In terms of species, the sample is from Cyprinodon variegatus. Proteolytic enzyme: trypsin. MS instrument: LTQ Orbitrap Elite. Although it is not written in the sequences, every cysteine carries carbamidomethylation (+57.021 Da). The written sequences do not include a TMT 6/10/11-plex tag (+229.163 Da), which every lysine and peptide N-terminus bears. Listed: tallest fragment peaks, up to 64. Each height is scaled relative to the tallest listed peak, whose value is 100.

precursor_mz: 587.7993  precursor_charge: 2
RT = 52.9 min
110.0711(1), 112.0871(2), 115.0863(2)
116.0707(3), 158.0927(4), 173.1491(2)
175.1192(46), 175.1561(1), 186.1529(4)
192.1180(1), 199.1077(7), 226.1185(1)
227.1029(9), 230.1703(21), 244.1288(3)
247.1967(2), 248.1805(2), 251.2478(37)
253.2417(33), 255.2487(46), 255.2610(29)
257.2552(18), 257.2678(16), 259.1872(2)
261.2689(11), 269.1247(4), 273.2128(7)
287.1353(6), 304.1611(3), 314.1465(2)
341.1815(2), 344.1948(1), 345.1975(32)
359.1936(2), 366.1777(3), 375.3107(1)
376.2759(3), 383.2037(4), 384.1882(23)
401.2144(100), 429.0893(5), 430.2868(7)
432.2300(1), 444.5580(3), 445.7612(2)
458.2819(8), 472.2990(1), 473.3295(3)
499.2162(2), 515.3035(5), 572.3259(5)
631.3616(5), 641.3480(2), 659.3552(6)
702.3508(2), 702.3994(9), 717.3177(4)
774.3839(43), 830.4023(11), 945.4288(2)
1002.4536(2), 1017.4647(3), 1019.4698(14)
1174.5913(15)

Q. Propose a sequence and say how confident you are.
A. DIGGSDPER, probability 99%

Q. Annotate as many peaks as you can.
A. 401.2144 y3, 175.1192 y1, 774.3839 b6, 345.1975 b1, 384.1882 y3-NH3, 230.1703 cleaved tag, 1174.5913 prec, 830.4023 y8, 227.1029 PE internal, 458.2819 b2, 430.2868 a2, 199.1077 PE-CO internal, 287.1353 y2-NH3, 659.3552 b5, 631.3616 a5, 515.3035 b3, 572.3259 b4, 383.2037 y3-H2O, 717.3177 y7, 158.0927 y1-NH3, 304.1611 y2, 112.0871 R-NH3 immonium, 641.3480 b5-H2O, 499.2162 y4-NH3

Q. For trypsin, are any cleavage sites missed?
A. Zero.